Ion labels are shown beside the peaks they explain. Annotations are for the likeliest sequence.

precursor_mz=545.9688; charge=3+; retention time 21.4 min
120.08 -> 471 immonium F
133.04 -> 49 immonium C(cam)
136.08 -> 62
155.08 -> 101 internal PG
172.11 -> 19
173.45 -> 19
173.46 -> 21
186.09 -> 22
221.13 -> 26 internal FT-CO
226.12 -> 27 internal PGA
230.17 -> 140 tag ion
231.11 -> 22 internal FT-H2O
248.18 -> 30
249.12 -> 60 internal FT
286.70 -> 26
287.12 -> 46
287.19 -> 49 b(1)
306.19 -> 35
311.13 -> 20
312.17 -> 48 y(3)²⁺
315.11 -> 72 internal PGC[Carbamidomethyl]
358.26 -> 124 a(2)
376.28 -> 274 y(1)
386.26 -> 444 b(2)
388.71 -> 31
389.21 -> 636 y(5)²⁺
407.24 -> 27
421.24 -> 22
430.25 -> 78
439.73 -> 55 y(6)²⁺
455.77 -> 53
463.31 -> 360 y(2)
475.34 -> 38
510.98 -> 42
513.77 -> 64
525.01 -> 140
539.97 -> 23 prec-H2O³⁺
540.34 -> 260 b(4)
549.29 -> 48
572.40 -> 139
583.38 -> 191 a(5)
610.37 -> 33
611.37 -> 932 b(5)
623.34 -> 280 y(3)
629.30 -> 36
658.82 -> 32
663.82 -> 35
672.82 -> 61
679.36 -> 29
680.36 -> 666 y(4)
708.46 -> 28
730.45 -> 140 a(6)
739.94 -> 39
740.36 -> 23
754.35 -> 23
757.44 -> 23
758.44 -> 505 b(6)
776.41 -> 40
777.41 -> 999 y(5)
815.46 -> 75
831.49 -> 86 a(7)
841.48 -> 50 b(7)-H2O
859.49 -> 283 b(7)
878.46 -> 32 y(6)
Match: [TMT6plex]-GVPGAFTPGC[Carbamidomethyl]SK[TMT6plex], very high
Monoisotopic mass: 1634.8856 Da
Precursor mass error: -0.6 ppm
Intensity explained: 84%
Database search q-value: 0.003
Neutral mass: 1634.885 Da

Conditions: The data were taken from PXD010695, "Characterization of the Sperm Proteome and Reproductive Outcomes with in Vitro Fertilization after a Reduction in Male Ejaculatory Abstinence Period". The biological source of the sample is Homo sapiens. Sample details: material: sperm from semen; clinical group: normal. Protein digestion was performed with trypsin. Run on Orbitrap Fusion, fragmented with HCD.